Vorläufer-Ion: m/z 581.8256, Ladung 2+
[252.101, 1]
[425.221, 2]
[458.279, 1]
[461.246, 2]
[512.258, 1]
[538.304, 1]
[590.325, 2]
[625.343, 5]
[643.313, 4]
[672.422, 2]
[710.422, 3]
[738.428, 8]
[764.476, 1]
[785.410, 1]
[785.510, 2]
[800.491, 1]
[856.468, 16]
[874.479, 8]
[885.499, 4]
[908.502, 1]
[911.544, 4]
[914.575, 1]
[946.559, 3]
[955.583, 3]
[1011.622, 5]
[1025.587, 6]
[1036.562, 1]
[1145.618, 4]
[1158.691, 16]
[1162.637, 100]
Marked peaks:
- 425.221: y3 +FMK
- 538.304: y4 +L
- 764.476: y6 +LL
- 911.544: y7 +F
- 1025.587: y8 +N
- 512.258: b4
- 625.343: b5 +L
- 738.428: b6 +L
- 885.499: b7 +F
- 1162.637: precursor
Sequence: HNFLLLFMK
ID confidence: 99%
Mods: none; Matched intensity: 64%; Bonds covered: 7 of 8; Order not fixed by the main ion series: M8-K9

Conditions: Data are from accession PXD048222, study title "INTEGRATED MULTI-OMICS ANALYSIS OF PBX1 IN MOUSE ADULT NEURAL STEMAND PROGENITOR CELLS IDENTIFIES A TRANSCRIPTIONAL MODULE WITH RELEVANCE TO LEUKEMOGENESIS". This sample is of Mus musculus origin. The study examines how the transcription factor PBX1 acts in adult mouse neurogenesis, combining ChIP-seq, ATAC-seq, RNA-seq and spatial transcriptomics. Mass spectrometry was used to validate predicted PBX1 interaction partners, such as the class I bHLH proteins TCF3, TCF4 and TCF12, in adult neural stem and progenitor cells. The protein sample was treated with trypsin for digestion. The measurements were made on timsTOF Pro 2. Note that fragments of known charge are reported as if singly charged.